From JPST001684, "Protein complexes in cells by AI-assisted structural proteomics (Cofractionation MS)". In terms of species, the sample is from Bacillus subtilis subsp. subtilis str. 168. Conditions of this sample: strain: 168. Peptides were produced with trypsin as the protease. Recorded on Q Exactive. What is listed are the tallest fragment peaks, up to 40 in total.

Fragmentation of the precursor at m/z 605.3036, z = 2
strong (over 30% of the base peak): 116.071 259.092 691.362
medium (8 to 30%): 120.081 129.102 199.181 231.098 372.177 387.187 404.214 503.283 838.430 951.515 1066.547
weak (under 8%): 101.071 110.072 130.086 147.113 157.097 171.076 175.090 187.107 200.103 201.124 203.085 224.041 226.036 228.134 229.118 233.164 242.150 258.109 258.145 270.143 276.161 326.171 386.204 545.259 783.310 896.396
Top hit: EELFTLSATAQ
Estimated confidence: very weak
Other candidates: none
Measured neutral mass: 1208.593 Da
Fragment matches: y(7) (691.362), y(8) +F (838.430), y(9) +L (951.515), b(2) +EE (259.092), b(3) +L (372.177), y(2)-H2O (200.103), a(2) (231.098), internal-LS (201.124), imm. Q (101.071), imm. F (120.081)